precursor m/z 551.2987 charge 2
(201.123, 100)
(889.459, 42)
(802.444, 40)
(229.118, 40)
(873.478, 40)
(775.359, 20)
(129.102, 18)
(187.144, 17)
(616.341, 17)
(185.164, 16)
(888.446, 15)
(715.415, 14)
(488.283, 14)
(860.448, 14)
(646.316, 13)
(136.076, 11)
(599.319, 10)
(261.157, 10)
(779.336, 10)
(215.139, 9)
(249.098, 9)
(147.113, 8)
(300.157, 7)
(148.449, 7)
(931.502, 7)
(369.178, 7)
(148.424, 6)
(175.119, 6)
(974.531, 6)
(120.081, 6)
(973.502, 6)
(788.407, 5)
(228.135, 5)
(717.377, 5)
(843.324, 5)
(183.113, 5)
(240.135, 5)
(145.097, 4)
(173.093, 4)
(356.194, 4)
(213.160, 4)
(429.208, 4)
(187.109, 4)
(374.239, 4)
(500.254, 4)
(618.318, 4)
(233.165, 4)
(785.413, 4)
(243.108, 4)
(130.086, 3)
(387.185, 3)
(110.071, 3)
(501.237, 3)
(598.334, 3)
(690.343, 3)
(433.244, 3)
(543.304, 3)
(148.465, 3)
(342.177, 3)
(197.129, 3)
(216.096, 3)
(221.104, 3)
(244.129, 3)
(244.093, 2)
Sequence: DLASVQNLNK
Conf.: firm
Could also be: none in contention
PTMs: none; Elemental formula: C46H80N14O17; Precursor error: +0.2 ppm; Share of listed intensity explained: 55%; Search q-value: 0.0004; Measured neutral mass: 1100.583 Da; Order not fixed by the main ion series: D1-L2
Annotation: {"y1": 147.113, "y2": 261.157, "y3": 374.239, "y4": 488.283, "y5": 616.341, "y6": 715.415, "y7": 802.444, "y8": 873.478, "b2": 229.118, "b3": 300.157, "b4": 387.185, "y1-H2O": 129.102, "y1-NH3": 130.086, "y2-NH3": 244.129, "y5-NH3": 599.319, "y7-NH3": 785.413, "b4-H2O": 369.178, "a2": 201.123, "int SV": 187.109, "int VQ": 228.135, "int QN": 243.108, "int VQN": 342.177, "int QNL": 356.194, "int SVQN": 429.208}

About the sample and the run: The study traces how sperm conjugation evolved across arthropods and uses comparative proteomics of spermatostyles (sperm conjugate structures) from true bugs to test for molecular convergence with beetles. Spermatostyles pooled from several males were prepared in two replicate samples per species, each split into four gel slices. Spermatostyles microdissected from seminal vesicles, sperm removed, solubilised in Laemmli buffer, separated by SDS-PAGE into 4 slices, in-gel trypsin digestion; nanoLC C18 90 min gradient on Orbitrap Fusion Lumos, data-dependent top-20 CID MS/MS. Sample conditions: organism: Lepyronia quadrangularis; material: spermatostyles (pooled from several males); extract: SDS-PAGE gel slice, in-gel tryptic digest; fraction: gel slice 1. Proteins were subjected to digestion with trypsin. Instrument = Orbitrap Fusion Lumos.